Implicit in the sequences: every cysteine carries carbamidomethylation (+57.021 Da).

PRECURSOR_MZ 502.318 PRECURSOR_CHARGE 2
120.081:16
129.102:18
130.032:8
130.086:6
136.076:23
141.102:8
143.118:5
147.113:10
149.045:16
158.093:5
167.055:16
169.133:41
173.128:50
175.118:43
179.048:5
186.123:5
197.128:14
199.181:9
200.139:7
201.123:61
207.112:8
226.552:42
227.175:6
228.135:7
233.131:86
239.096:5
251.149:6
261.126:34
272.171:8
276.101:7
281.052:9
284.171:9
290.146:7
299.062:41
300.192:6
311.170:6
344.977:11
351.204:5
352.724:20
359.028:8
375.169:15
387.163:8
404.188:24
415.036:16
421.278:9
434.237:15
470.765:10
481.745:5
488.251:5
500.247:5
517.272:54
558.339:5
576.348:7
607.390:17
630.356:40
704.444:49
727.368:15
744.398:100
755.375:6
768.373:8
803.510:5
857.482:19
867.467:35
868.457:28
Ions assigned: y1 at 147.11, y2 at 284.17, y6 at 704.44, y6(2+) at 352.72, y7 at 803.51, b2 at 201.12, b3 at 300.19, y1-18 at 129.10, y1-17 at 130.09, a2 at 173.13
First choice: SLVPPIIHK
Match confidence: 98%
Molecular formula: C48H82N12O11
Share of listed intensity explained: 19%
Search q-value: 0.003
Source protein: NADH-quinone oxidoreductase subunit NuoF (CBS1_03035, A0ABX5QRD5)
Position in protein: 329-337
Residues whose order the peaks leave open: S1-L2, P4-I7

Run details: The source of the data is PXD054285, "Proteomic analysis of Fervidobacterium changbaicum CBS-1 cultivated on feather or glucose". Species sampled: Fervidobacterium changbaicum. Conditions of this sample: strain: CBS-1; genome: CP026721. The proteins were cleaved with trypsin. The measurements were made on Orbitrap Exploris 480.